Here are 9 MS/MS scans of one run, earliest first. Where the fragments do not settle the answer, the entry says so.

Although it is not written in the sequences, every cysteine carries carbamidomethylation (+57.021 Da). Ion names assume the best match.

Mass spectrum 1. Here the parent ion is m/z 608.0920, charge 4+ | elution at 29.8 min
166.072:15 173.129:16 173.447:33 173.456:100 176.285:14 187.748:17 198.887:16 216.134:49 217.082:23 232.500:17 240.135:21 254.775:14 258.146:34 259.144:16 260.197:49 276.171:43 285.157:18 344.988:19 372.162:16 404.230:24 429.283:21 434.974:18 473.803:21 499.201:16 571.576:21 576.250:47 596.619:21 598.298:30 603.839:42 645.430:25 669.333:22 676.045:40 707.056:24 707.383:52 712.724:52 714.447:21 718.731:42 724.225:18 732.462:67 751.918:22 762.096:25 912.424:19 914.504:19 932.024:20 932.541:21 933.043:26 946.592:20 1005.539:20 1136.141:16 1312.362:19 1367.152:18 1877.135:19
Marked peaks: -
Putative peptide: not identified

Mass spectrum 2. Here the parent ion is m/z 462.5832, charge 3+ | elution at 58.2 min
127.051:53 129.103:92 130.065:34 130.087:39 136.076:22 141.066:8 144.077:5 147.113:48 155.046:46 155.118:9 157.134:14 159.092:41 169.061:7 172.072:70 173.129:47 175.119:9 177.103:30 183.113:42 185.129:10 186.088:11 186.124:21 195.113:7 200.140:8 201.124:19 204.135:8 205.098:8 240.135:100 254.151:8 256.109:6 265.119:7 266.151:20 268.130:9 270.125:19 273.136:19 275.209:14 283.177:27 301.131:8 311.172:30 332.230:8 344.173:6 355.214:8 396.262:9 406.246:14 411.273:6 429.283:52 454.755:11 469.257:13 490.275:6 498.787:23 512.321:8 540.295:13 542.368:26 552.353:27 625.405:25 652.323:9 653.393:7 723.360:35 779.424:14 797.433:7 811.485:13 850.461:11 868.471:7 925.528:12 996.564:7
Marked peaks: -
Putative peptide: not identified

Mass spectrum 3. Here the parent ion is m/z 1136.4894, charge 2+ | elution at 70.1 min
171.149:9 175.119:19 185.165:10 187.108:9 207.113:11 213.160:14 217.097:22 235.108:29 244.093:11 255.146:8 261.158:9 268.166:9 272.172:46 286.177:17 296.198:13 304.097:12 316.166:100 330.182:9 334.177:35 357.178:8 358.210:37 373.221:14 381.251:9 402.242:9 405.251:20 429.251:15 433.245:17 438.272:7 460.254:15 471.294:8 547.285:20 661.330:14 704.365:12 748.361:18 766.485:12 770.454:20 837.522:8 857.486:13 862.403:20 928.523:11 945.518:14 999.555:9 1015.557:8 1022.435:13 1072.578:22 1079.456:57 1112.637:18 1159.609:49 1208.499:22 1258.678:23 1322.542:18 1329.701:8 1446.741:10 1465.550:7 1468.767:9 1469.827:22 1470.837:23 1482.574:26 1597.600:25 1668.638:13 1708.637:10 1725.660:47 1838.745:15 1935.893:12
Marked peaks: -
Putative peptide: unidentified
Part of the spectrum fits: FSVVLGADCNEGCNSNSSTPR (2+, m/z 1135.99): 175.119 is y1; 235.108 is b2; 272.172 is y2; 334.177 is b3; 373.221 is y3; 433.245 is b4; 460.254 is y4; 547.285 is y5; 661.330 is y6; 748.361 is y7; 862.403 is y8; 1022.435 is y9; 1079.456 is y10; 1208.499 is y11; 1322.542 is y12; 1482.574 is y13; 1597.600 is y14; 1668.638 is y15; 1725.660 is y16; 1838.745 is y17

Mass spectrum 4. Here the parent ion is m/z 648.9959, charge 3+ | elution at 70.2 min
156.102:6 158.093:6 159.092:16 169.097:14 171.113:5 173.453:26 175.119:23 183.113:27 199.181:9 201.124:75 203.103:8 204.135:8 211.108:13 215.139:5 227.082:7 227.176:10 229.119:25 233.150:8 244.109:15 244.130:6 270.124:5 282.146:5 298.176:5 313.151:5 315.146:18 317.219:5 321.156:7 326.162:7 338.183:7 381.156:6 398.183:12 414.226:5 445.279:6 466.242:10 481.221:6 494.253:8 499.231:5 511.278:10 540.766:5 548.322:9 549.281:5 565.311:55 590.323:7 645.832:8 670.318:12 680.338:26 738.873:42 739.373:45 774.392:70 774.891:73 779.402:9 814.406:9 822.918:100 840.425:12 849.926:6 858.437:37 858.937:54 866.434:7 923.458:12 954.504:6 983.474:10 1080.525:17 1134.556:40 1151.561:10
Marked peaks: -
Putative peptide: unidentified

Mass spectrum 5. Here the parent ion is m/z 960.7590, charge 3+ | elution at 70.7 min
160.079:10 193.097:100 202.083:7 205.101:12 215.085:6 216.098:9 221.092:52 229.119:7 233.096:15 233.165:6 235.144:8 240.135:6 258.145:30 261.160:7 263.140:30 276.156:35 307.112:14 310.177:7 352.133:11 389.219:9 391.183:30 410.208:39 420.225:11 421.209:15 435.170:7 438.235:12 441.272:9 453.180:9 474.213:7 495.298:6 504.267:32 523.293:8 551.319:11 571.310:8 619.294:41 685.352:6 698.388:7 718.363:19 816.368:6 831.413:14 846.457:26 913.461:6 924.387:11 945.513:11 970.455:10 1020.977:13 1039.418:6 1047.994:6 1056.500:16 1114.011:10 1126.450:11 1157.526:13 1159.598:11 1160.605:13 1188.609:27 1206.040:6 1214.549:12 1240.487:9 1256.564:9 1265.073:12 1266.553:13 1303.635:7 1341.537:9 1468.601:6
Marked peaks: -
Putative peptide: unassigned

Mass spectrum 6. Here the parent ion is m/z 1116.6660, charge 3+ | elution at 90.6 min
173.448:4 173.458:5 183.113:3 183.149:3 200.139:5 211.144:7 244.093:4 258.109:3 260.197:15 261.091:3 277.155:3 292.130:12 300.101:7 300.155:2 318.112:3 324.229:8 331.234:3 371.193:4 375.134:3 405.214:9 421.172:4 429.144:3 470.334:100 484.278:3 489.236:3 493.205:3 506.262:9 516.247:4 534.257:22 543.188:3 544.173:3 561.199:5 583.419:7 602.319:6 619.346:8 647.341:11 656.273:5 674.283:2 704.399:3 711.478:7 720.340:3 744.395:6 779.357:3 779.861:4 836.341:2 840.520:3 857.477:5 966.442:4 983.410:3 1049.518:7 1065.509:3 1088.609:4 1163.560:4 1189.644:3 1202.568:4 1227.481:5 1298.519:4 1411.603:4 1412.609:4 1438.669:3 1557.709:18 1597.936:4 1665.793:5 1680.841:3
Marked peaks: -
Putative peptide: not identified
Part of the spectrum fits: EGMENIPEEHVDEFEDALK (2+, m/z 1115.99): 260.197 is y2; 318.112 is b3; 331.234 is y3; 561.199 is b5; 674.283 is b6; 966.442 is y8; 1065.509 is y9; 1202.568 is y10; 1557.709 is y13

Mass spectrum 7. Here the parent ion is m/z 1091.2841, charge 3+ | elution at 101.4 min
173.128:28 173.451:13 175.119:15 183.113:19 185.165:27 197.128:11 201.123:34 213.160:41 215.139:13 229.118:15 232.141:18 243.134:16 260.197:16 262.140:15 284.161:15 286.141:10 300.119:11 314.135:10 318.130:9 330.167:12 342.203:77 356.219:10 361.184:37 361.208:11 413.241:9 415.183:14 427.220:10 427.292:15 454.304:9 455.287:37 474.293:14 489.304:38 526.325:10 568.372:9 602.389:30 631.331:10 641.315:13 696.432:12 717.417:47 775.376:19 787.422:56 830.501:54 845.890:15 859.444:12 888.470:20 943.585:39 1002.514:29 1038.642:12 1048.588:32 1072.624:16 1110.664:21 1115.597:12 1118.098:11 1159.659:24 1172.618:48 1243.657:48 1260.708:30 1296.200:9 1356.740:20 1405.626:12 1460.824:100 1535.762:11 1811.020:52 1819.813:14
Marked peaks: -
Putative peptide: no peptide assigned

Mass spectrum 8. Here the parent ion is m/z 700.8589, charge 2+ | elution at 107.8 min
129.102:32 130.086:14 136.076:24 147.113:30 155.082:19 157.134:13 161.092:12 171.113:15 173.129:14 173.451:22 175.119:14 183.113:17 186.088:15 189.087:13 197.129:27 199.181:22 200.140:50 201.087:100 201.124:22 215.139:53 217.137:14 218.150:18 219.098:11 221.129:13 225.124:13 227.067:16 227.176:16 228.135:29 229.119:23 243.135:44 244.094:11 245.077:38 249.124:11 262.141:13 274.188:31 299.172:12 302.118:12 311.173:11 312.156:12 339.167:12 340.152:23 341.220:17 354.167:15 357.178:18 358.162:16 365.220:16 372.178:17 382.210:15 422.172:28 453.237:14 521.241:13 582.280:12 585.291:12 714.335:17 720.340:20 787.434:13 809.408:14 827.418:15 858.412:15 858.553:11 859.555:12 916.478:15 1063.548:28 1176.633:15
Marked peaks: 219.098 is y2; 243.135 is b2; 372.178 is b3; 714.335 is b6; 827.418 is b7; 201.087 is y2-18; 225.124 is b2-18; 354.167 is b3-18; 453.237 is b4-18; 582.280 is b5-18; 809.408 is b7-18; 215.139 is a2; 339.167 is internal ENI-18; 340.152 is internal EVE-18; 357.178 is internal ENI; 358.162 is internal EVE
Putative peptide: EIEVENIELIEA, favoured

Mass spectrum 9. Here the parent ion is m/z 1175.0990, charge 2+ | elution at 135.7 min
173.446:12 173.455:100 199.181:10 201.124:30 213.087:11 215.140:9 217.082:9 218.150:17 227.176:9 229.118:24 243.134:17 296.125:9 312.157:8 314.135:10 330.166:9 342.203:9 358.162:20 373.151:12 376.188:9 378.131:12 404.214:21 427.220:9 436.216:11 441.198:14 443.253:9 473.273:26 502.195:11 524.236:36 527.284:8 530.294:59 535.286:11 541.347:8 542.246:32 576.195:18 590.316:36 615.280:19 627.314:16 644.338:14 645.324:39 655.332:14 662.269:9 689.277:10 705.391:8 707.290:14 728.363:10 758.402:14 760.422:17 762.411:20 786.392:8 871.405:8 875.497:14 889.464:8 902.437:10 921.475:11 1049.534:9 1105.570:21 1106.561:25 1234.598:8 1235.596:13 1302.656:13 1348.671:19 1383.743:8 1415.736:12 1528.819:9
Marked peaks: -
Putative peptide: no reliable match
Part of the spectrum fits: ESDFDLILLDNALEGISVGEAK (2+, m/z 1174.59): 217.082 is b2; 218.150 is y2; 404.214 is y4; 590.316 is y6; 707.290 is b6; 760.422 is y8; 889.464 is y9; 1302.656 is y13; 1415.736 is y14; 1528.819 is y15

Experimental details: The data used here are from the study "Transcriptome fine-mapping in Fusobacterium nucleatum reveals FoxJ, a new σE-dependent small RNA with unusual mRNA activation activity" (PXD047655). organism=Fusobacterium nucleatum subsp. nucleatum ATCC 23726. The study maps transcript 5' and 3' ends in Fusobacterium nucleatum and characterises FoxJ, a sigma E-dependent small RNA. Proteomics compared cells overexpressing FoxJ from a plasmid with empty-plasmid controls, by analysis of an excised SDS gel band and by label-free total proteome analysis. Sample conditions: strain: ATCC 23726; material: cells; genome: NZ_CP028109.1. Peptides were produced with trypsin as the protease. Instrument and fragmentation method: Orbitrap Fusion, HCD.